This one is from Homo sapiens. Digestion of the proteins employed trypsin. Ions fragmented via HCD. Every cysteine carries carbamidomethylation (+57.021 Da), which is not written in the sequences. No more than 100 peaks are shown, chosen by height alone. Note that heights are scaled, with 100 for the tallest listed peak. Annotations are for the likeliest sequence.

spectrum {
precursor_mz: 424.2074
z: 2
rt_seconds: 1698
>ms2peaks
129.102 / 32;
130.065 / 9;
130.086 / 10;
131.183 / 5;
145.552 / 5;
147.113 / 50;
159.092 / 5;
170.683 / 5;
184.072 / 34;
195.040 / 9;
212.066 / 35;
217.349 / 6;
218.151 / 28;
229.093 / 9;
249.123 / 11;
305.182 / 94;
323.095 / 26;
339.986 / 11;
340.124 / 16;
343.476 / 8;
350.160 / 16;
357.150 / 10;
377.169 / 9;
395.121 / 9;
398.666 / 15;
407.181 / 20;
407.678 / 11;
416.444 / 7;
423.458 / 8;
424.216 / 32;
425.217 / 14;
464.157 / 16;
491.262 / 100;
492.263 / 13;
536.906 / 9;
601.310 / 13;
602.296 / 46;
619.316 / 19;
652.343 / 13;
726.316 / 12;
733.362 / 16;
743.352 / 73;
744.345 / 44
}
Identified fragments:
147.113: y1
218.151: y2
305.182: y3
491.262: y4
619.316: y5
733.362: y6
229.093: b2
357.150: b3
129.102: y1-H2O
130.086: y1-NH3
601.310: y5-H2O
602.296: y5-NH3
212.066: b2-NH3
340.124: b3-NH3
159.092: imm. W
492.263: y4 M+1
Rank 1: NNQWSAK, probability 99%
Modified residues: none | Calculated mass: 846.3984 Da | Mass error: +2.2 ppm | Bonds covered: 6 of 6 | Protein's organism: Homo sapiens | Measured neutral mass: 846.400 Da | Order taken from the database: none